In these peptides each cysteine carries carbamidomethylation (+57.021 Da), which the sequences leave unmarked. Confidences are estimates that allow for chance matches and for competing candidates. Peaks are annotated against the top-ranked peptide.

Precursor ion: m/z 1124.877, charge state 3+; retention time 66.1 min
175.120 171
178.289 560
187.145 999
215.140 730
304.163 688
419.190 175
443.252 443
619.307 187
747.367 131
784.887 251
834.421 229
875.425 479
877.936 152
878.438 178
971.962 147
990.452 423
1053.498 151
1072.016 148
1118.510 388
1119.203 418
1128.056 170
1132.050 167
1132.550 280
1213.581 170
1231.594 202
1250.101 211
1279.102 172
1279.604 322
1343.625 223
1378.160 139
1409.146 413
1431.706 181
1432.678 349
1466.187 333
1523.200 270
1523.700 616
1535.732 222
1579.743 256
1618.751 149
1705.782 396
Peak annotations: y1 = 175.120, a2 = 187.145, b2 = 215.140, y2 = 304.163, y3 = 419.190, b4 = 443.252, y5 = 619.307, y6 = 747.367, b13++ = 784.887, b14++ = 834.421, y7 = 875.425, b15++ = 877.936, b15++ M+1 = 878.438, y8 = 990.452, y26+++ = 1053.498, y9 = 1118.510, parent-NH3+++ = 1119.203, b19++ = 1128.056, y19++ = 1132.050, y19++ M+1 = 1132.550, y20++ = 1213.581, y10 = 1231.594, y21++ = 1279.102, y21++ M+1 = 1279.604, y22++ = 1343.625, y23++ = 1409.146, b12 = 1431.706, y12 = 1432.678, y25++ = 1523.200, y25++ M+1 = 1523.700, y26++ = 1579.743, y13 = 1618.751, y14 = 1705.782
Sequence: TIIDIMEMYHALHVSWSNLQDQQSIDER
Estimated confidence: 99%
Other candidates: none close
Mods: none
Theoretical neutral mass: 3371.5915 Da
Matched intensity: 86%
Backbone bonds with an ion: 22 of 27
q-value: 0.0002
From protein: UPF0304 protein YfbU (yfbU, Q8XCV1)
Residues: 61-88
Protein's organism: Escherichia coli
Measured neutral mass: 3371.609 Da
Residues the ladder does not order: T1-I2, H10-L12, S17-N18, S24-I25

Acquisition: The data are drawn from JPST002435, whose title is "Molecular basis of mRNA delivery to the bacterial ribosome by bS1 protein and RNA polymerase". The analysed material came from Escherichia coli. The digesting enzyme was trypsin. Acquisition: HCD on Orbitrap Fusion Lumos.